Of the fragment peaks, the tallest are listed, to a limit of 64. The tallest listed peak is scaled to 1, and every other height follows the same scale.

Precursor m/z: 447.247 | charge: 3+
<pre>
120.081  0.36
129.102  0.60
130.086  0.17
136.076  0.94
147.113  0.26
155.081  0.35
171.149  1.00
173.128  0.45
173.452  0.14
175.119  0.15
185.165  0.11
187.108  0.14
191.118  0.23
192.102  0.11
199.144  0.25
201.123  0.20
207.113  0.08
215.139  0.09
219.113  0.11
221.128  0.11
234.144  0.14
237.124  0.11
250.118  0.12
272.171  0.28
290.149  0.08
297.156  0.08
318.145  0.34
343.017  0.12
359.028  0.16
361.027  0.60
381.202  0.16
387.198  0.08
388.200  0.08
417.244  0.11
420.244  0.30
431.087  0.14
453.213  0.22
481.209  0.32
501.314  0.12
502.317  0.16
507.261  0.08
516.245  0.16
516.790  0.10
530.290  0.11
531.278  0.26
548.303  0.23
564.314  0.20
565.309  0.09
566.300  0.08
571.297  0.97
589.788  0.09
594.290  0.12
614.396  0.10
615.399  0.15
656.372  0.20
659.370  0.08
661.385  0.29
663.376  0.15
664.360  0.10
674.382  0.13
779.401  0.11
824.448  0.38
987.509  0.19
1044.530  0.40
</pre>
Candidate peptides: {"VVPGYYLQK[Carboxymethyl]SK": "favoured"}
Measured neutral mass: 1338.719 Da
Peak identities: 171.149 a2; 571.297 y9(2+); 136.076 Imm-Y; 129.102 y1-H2O; 1044.530 y8; 824.448 y6; 155.081 int PG; 318.145 int PGY; 481.209 int PGYY; 420.244 y3; 661.385 y5; 531.278 y4-NH3; 147.113 y1; 199.144 b2; 548.303 y4; 987.509 y7; 130.086 y1-NH3; 381.202 y9(3+); 234.144 y2; 594.290 int PGYYL; 530.290 y4-H2O

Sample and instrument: Sample conditions: material: cell lysate; treatment: vehicle (DMSO); time: 4 h. Proteolysis: trypsin. Spectrometer: Orbitrap Fusion.